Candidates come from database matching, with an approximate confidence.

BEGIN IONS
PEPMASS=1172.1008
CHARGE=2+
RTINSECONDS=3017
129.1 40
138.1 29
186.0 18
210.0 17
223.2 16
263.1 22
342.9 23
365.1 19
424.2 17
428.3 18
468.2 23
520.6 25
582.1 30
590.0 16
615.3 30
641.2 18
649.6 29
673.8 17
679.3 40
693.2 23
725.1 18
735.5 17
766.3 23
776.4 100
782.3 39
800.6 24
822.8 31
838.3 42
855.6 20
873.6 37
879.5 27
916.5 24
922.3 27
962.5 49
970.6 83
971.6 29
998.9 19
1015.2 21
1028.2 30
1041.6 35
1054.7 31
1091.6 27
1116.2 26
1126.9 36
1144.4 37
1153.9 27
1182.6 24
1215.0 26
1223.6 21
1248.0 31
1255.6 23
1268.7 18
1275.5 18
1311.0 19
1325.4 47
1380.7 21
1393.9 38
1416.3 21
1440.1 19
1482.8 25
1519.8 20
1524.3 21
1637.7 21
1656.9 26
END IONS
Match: SSGGSGSGGLAEGAGAVAPPPPPPQIK
Confidence: 90%
PTMs: none | Elemental formula: C101H163N29O35 | Calculated mass: 2342.1866 Da | Mass error: +0.2 ppm | Share of listed intensity explained: 27% | Bonds covered: 8 of 26 | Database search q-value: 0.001 | Protein: ETS domain-containing transcription factor ERF (Erf, P70459) | Position in protein: 402-428 | Taxon: Mus musculus | Observed mass: 2342.187 Da
Ion assignments: y5 (582.1), y6 (679.3), y7 (776.4), y8 (873.6), y9 (970.6), y10 (1041.6), y13 (1268.7), y23++ (1028.2), y1-H2O (129.1), y4-NH3 (468.2), y8-H2O or y18++ (855.6), y9 iso1 (971.6)

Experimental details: Source organism: Mus musculus. Sample details: strain: Swiss; material: brain synaptic membrane fraction; time: postnatal day 15; extract: co-immunoprecipitation, on-bead tryptic digest. The peptides come from proteins digested with trypsin. The spectra come from Orbitrap Fusion, and fragmentation was by HCD. The fragment scans are low resolution (about ±0.5 m/z).